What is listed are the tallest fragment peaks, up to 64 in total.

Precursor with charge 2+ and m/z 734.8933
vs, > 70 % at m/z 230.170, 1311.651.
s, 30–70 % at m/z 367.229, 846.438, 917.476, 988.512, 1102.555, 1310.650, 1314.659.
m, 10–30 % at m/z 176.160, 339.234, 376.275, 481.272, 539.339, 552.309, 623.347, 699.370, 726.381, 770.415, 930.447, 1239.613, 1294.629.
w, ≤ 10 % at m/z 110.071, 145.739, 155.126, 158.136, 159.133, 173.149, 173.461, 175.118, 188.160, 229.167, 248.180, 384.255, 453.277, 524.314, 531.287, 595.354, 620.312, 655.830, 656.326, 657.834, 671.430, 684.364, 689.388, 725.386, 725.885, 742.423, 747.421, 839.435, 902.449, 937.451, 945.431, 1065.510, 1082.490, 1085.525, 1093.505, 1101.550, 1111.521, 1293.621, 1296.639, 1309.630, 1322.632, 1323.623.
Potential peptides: {"(tmt)-HNAAFC(cam)YK(tmt)": "very high"}
Elemental formula: C61[13C]8H103N15[15N]2O16S
Monoisotopic mass: 1467.7698 Da
Precursor error: +1.5 ppm
Intensity explained: 59%
Bond coverage: 7 of 7
Organism: Homo sapiens
Observed mass: 1467.772 Da
Residues the ladder does not order: none
Fragment annotation: 376.275 (y1); 539.339 (y2); 699.370 (y3); 846.438 (y4); 917.476 (y5); 988.512 (y6); 1102.555 (y7); 367.229 (b1); 481.272 (b2); 552.309 (b3); 623.347 (b4); 770.415 (b5); 930.447 (b6); 1093.505 (b7); 1085.525 (y7-NH3); 339.234 (a1); 453.277 (a2); 524.314 (a3); 595.354 (a4); 742.423 (a5); 902.449 (a6); 1065.510 (a7); 725.885 (prec-H2O²⁺); 726.381 (prec-NH3²⁺); 110.071 (Imm-H); 230.170 (intact tag)

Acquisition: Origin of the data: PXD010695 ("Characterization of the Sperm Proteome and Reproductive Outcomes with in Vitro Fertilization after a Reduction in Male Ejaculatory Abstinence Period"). Sample: Homo sapiens. Recorded for this sample: material: sperm from semen; clinical group: normal. Protease used: trypsin. Note that the data were acquired on Orbitrap Fusion with HCD fragmentation.